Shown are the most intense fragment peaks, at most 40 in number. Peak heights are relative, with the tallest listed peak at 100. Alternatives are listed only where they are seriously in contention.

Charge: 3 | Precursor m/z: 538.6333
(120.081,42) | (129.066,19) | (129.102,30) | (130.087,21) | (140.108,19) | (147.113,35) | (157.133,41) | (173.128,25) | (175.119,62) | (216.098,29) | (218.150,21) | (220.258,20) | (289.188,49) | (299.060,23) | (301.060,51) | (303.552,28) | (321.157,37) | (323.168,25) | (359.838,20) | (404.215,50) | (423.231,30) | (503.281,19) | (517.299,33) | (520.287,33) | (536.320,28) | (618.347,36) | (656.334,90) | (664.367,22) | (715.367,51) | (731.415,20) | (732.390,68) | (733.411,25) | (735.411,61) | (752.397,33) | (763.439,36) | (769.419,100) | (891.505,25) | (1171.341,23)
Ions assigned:
147.113  y1
218.150  y2
289.188  y3
404.215  y4
517.299  y5
618.347  y6
732.390  y7
656.334  b6
769.419  b7
129.102  y1-H2O
130.087  y1-NH3
715.367  y7-NH3
752.397  b7-NH3
216.098  int NT
Interpretation: KNNLGELINTLN(deam)AAK
Confidence: 0.99
Modified residues: deamidation on N12 | Monoisotopic mass: 1612.8784 Da | Share of listed intensity explained: 47% | Bond coverage: 9 of 14 | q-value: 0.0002 | Taxon: Bos taurus

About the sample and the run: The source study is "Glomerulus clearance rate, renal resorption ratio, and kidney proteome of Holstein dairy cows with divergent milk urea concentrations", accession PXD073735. Source species: Bos taurus. Recorded for this sample: strain: German Holstein; material: kidney cortex and medulla; medium: total mixed ration, 15% crude protein. Digested with trypsin. What were the spectra measured on? Q Exactive HF.